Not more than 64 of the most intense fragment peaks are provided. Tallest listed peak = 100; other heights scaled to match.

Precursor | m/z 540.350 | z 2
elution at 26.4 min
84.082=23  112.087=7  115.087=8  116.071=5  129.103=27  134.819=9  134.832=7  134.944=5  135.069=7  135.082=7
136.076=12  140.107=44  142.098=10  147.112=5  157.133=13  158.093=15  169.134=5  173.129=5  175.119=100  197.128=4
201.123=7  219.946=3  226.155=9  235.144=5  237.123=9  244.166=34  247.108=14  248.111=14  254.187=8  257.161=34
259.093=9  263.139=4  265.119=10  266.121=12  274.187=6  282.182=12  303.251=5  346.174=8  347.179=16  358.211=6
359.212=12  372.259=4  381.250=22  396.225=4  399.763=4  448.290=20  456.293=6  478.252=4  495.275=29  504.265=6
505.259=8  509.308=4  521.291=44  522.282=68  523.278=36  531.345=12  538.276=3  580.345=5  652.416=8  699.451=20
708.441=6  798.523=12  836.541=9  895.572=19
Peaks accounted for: y1+ +K 147.112, y2+ +P 244.166, y3+ +K 372.259, y7+ 699.451, y8+ +V 798.523, y8++ 399.763, y9+ +P 895.572, y9++ 448.290, b2+ +K(+56.03)P 282.182, b3+ +V 381.250, b5+ +GA 509.308, b6+ +A 580.345, b7+ +K 708.441, b8+ +K 836.541, y1-H2O+ 129.103, y2-H2O+ 226.155, a1+ 157.133, a2+ 254.187, prec-H2O++ 531.345, int. PVGAA 396.225, immonium K-NH3 84.082
Sequence: K(+56.03)PVGAAKKPK - very likely, 90%
Mods: propionylation on K1; Elemental formula: C50H90N14O12; Intensity explained: 30%; Backbone bonds with an ion: 8 of 9; Species: Homo sapiens; Neutral mass: 1078.685 Da; Order not shown by the fragments: G4-A5

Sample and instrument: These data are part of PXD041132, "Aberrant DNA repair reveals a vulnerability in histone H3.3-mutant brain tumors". Source organism: Homo sapiens. Sample conditions: strain: U2OS; material: cells (histone gel bands from total extract). For digestion, trypsin was used. Fragmentation: HCD; instrument: Q Exactive HF.